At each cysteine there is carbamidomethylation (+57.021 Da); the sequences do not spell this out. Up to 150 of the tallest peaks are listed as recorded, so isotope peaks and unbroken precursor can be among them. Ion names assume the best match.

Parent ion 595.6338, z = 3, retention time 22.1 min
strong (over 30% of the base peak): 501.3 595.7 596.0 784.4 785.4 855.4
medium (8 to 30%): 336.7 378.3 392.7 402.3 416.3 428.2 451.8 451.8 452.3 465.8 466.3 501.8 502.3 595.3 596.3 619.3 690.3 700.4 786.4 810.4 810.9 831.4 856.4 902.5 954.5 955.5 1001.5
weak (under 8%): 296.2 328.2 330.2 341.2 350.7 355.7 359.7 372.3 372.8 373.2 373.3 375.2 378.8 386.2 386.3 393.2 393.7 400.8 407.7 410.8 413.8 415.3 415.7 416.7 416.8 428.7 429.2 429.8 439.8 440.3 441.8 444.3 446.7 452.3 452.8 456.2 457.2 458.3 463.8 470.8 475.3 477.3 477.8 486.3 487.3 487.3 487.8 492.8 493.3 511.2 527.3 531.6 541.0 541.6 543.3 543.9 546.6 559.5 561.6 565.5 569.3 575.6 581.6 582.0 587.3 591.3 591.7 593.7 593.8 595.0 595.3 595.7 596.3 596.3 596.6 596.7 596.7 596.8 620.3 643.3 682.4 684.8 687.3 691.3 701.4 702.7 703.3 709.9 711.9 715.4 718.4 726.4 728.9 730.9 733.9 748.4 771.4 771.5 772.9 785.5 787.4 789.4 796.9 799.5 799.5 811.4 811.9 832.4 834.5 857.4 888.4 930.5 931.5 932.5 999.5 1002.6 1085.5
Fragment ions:
- y(3) +DYF, 444.3
- y(5) +DK, 687.3
- y(6) +P, 784.4
- y(6)^2+, 392.7
- y(7) +A, 855.4
- y(7)^2+, 428.2
- y(8) +V, 954.5
- y(9) +M, 1085.5
- b(5), 587.3
- b(6) +I, 700.4
- b(7) +M, 831.4
- b(7)^2+, 416.3
- b(8) +V, 930.5
- b(8)^2+, 465.8
- b(9) +A, 1001.5
- b(9)^2+, 501.3
- b(14)^2+, 810.4
- b(6) isotope, 701.4
- b(7) isotope, 832.4
- y(7) isotope, 856.4
- b(8) isotope, 931.5
- y(8) isotope, 955.5
- b(9) isotope, 1002.6
Candidate: SKKNEIMVAPDKDYF
Probability correct: 99%
Mods: none | Chemical formula: C80H125N19O25S | Calculated monoisotopic mass: 1783.8815 Da | Precursor mass error: -1.1 ppm | Taxon: Homo sapiens | Neutral mass: 1783.880 Da

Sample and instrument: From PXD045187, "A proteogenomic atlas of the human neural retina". Organism(s): Homo sapiens. Proteogenomic atlas of the healthy human neural retina, combining long-read RNA sequencing, whole-genome sequencing and shotgun proteomics to find novel transcript and protein isoforms. Neural retina from three donors without visual impairment was digested with several proteases to maximise coverage and searched against a custom database of predicted novel open reading frames. The sample: material: neural retina; clinical group: healthy (no visual impairment). Proteins were digested with chymotrypsin. MS used: timsTOF Pro 2. Fragment m/z values are accurate only to about 0.5.